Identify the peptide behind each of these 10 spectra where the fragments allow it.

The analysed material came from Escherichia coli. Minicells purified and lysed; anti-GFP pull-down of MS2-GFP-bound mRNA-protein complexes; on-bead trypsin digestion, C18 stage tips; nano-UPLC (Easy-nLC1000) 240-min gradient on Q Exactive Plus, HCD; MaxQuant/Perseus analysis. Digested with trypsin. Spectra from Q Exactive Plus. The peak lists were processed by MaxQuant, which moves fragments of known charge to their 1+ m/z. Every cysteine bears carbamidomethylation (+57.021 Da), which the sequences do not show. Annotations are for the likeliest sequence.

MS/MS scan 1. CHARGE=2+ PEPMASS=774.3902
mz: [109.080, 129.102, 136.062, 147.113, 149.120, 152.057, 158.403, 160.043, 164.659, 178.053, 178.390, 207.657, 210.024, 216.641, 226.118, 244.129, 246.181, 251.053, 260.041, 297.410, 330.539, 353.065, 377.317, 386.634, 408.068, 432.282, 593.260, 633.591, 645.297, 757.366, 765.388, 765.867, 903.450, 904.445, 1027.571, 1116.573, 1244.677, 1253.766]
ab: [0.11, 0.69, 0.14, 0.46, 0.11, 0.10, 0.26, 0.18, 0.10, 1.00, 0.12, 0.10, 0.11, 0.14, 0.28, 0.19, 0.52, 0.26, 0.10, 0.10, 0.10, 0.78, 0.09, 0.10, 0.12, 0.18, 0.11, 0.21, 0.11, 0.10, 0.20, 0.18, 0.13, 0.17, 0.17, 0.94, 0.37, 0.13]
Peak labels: y1 +K 147.113; y2 +V 246.181; y4 +SV 432.282; y11 1116.573; y12 +K 1244.677; b7 645.297; y1-H2O 129.102; b12-H2O²⁺ 593.260; p-H2O²⁺ 765.388; p-NH3²⁺ 765.867
Ranking:
1. GMDKGGVNDLESVVK 90%
Theoretical neutral mass: 1546.7661 Da | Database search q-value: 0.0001 | Protein's organism: Escherichia coli

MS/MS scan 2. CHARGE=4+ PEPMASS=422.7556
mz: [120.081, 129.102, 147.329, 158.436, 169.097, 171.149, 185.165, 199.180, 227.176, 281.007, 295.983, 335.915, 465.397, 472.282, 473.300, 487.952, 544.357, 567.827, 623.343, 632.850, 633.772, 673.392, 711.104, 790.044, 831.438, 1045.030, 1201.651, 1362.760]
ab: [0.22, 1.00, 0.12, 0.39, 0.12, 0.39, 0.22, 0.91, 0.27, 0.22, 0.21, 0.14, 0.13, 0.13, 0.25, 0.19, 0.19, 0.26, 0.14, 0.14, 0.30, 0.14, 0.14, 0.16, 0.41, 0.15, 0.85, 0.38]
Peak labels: y4 473.300; y6 +EA 673.392; y10²⁺ 567.827; y12 +VE 1362.760; y13³⁺ +V 487.952; b2 +LI 227.176; y1-H2O 129.102; y11-H2O²⁺ 623.343; a2 199.180; imm F 120.081
Ranking:
1. LIVVEKFSVEAPKTK 90%
Theoretical neutral mass: 1686.9920 Da | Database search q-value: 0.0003 | Protein's organism: Escherichia coli

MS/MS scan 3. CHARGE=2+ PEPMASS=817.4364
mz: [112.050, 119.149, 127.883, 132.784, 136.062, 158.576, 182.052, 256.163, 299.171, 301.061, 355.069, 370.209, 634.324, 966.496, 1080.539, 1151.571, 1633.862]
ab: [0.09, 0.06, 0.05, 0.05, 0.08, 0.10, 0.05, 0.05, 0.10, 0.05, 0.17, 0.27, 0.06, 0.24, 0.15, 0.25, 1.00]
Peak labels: y8 966.496; y9 +N 1080.539; y10 +A 1151.571; b3 +AIN 299.171; b4 +A 370.209; p 1633.862; ALA internal 256.163
Ranking:
1. AINALANPTTNSYKR 90%
Theoretical neutral mass: 1632.8584 Da | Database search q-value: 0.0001 | Protein's organism: Escherichia coli

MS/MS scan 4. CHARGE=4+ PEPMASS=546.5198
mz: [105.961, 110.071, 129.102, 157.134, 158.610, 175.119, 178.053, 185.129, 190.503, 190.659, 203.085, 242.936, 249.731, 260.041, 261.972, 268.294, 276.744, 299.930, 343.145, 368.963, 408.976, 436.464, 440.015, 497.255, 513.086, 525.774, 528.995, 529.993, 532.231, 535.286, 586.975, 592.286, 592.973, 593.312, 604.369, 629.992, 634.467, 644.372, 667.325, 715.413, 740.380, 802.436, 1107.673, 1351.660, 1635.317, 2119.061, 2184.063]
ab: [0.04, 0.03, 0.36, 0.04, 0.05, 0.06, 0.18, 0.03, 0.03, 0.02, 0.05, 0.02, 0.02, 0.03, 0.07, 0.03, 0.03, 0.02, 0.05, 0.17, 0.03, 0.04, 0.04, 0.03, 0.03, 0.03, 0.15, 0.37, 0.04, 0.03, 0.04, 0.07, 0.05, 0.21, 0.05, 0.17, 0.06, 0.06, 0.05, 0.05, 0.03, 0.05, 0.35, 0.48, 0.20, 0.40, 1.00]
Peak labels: y1 +R 175.119; y6 644.372; y7 +A 715.413; y8 +S 802.436; y11²⁺ +DEH 592.286; y13 +PA 1351.660; y14²⁺ +K 740.380; y17³⁺ +PSI 592.973; y10-H2O²⁺ 525.774; y13-H2O²⁺ 667.325; b3-CH4SO 343.145; imm H 110.071
Ranking:
1. MM[Oxidation]QPSIKPADEHSAGDIIAR 45%
2. M[Oxidation]MQPSIKPADEHSAGDIIAR 45%
Protein's organism: Escherichia coli

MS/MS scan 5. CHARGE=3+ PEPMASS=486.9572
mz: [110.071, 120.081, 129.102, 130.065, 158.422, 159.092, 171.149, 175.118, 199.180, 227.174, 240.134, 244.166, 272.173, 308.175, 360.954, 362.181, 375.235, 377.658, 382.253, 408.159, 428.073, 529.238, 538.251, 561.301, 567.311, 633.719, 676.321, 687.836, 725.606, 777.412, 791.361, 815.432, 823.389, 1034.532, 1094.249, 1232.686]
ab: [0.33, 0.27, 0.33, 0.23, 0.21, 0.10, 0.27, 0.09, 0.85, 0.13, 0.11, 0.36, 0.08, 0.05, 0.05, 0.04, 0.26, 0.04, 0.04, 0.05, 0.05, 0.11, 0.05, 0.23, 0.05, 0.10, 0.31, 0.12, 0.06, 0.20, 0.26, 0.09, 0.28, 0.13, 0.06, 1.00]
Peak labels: y2 +PK 244.166; y7 777.412; y10²⁺ +VEK 567.311; y11 +V 1232.686; b2 +LI 227.174; y1-H2O 129.102; a2 199.180; imm F 120.081
Ranking:
1. LIVVEKFSVEAPK 90%
Theoretical neutral mass: 1457.8494 Da | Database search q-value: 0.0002 | Protein's organism: Escherichia coli

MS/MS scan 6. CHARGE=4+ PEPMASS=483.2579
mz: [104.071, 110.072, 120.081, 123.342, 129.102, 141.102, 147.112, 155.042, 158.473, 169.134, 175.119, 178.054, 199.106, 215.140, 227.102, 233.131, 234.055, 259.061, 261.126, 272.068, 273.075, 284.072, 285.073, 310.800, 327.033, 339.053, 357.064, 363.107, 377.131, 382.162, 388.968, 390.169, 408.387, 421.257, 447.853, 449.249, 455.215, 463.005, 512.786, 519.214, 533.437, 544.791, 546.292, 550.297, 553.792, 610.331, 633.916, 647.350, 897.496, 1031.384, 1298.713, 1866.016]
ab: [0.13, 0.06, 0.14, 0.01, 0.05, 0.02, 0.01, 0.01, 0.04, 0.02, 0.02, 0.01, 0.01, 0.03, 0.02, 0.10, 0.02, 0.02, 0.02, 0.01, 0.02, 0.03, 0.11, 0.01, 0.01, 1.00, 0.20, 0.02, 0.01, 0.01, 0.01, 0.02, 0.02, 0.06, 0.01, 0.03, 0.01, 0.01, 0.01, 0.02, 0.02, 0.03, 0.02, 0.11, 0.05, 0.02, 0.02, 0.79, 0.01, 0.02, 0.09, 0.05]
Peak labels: y1 +R 175.119; y3 +FV 421.257; y4 +E 550.297; y5 +P 647.350; y7 +HI 897.496; y7²⁺ 449.249; y11 1298.713; b2 +M[Oxidation]L 261.126; b3 +E 390.169; b4 +E 519.214; b4-CH4SO 455.215; a2 233.131; PE-CO internal 199.106; PE internal 227.102; imm H 110.072; imm F 120.081
Ranking:
1. M[Oxidation]LEEISSVKHIPEFVR 99%
Theoretical neutral mass: 1929.0030 Da | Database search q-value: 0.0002 | Protein's organism: Escherichia coli

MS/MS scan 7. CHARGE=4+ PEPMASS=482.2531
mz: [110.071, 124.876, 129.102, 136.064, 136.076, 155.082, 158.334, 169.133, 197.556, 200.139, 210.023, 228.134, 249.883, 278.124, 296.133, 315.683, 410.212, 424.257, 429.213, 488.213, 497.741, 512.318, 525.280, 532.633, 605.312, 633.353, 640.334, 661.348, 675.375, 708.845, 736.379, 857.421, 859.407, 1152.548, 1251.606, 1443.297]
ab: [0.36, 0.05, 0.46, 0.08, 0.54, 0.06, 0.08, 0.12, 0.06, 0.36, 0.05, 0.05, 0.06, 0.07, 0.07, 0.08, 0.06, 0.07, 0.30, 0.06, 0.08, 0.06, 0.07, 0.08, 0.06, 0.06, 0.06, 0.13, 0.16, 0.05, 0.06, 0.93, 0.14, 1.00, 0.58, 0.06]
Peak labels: y8 857.421; y8²⁺ 429.213; y9²⁺ +H 497.741; y11 +AS 1152.548; y12 +V 1251.606; b5 512.318; b6 +Y 675.375; y1-H2O 129.102; y2-H2O 200.139; PG internal 155.082; ASH-H2O internal 278.124; ASH internal 296.133; imm H 110.071; imm Y 136.076
Ranking:
1. IKAAQYVASHPGEVCPAK 90%
Theoretical neutral mass: 1924.9829 Da | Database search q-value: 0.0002 | Protein's organism: Escherichia coli

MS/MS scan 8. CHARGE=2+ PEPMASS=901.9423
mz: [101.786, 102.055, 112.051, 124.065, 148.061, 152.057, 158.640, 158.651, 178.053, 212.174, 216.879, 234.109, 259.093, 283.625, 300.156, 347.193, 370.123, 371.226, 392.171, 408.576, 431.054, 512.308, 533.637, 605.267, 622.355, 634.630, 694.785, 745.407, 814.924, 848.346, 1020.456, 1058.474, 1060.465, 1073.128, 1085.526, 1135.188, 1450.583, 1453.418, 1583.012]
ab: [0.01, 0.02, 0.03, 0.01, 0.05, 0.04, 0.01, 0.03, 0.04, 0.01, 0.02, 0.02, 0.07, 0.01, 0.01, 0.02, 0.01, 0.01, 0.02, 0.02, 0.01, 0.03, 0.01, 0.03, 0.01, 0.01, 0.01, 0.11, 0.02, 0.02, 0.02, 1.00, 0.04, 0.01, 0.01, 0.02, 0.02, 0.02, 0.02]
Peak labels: b9 1058.474; imm E 102.055
Ranking:
1. TWAREDDSPQGSVKAR 60%
2. another sequence or form 40%

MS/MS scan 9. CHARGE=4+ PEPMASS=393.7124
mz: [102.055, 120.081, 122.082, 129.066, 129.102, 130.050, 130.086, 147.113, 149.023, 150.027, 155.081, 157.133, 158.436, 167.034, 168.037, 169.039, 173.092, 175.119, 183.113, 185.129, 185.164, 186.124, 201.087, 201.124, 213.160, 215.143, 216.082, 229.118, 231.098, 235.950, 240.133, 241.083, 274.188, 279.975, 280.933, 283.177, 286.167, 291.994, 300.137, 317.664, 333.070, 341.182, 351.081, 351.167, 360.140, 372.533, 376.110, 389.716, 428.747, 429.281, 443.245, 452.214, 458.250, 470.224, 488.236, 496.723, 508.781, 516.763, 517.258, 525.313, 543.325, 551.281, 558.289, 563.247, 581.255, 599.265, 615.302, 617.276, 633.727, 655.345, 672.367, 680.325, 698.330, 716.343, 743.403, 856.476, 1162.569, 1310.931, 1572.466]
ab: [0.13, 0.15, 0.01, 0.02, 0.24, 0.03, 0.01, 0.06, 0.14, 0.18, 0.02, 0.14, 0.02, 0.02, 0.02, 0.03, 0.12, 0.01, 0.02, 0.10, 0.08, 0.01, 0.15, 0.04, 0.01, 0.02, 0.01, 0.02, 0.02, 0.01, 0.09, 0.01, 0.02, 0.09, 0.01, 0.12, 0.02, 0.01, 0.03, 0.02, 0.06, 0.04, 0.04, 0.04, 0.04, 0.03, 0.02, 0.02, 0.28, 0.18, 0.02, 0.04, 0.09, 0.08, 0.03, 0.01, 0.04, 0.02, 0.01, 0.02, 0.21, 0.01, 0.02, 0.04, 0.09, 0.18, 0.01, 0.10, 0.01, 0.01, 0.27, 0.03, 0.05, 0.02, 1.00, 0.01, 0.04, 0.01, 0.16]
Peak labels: y1 +K 147.113; y4 +PGK 429.281; y4²⁺ 215.143; y5 +N 543.325; y6 +E 672.367; y7 +A 743.403; y8²⁺ +I 428.747; y8³⁺ 286.167; b4 488.236; b5 +E 617.276; b6 +V 716.343; y1-H2O 129.102; y1-NH3 130.086; y6-NH3 655.345; b2-H2O 240.133; b3-H2O 341.182; b4-H2O 470.224; b5-H2O 599.265; b5-H2O²⁺ 300.137; b6-H2O 698.330; a1 102.055; PG internal 155.081; IA-CO internal 157.133; AE-CO internal 173.092; IA internal 185.129; VI-CO internal 185.164; GK internal 186.124; AE internal 201.087; EV-CO internal 201.124; VI internal 213.160; EV internal 229.118; TE internal 231.098; PGK internal 283.177; TEE internal 360.140
Ranking:
1. EKTEEVIAENPGKK 99%
Theoretical neutral mass: 1570.8203 Da | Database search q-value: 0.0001 | Protein's organism: Escherichia coli

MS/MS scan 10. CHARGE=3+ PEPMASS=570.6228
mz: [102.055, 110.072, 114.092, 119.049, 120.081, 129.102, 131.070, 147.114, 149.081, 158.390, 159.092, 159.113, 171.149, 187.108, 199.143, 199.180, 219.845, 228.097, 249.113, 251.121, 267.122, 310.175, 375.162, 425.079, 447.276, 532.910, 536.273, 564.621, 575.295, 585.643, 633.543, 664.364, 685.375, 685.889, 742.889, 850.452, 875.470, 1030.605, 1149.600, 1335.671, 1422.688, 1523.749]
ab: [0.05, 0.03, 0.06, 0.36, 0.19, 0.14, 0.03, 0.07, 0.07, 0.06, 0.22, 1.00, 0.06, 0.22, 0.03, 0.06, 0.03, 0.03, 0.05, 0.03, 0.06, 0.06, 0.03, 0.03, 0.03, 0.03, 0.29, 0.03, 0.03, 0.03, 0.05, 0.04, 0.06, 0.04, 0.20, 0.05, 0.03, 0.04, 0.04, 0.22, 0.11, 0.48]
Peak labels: y1 +K 147.114; y2 +Y 310.175; y4 +PE 536.273; y5 +K 664.364; y6 +W 850.452; y9 +ADL 1149.600; y9²⁺ 575.295; y10 +W 1335.671; y11 +S 1422.688; y12 +T 1523.749; b2 +SV 187.108; y1-H2O 129.102; a2 159.113; p-H2O³⁺ 564.621; imm E 102.055; imm W 159.092
Ranking:
1. SVTSWADLWKPEYK 99%
Theoretical neutral mass: 1708.8461 Da | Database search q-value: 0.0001 | Protein's organism: Escherichia coli